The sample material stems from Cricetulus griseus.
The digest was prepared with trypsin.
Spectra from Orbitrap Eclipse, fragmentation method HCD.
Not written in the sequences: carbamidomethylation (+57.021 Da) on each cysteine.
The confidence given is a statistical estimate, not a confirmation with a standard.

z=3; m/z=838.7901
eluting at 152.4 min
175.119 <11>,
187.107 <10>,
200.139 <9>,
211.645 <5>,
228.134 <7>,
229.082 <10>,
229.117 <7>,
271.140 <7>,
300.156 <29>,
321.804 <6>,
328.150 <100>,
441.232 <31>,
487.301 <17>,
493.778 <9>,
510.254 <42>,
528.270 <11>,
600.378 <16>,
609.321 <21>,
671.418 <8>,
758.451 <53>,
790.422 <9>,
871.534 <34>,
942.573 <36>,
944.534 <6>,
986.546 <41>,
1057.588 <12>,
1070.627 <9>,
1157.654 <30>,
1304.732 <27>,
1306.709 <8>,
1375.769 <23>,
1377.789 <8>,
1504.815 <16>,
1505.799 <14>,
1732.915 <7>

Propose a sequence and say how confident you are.
1. [Acetyl]-ADVLSVGVNLEAFSQAISAIQALR (prob. 0.99)

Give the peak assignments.
175.119 y1+, 187.107 int. SV, 200.139 int. NL-CO, 228.134 int. NL, 229.082 b2+, 271.140 int. GVN, 300.156 a3+, 328.150 b3+, 441.232 b4+, 487.301 y4+, 510.254 b5-H2O+, 528.270 b5+, 600.378 y5+, 609.321 b6-H2O+, 671.418 y6+, 758.451 y7+, 871.534 y8+, 942.573 y9+, 1070.627 y10+, 1157.654 y11+, 1304.732 y12+, 1375.769 y13+, 1504.815 y14+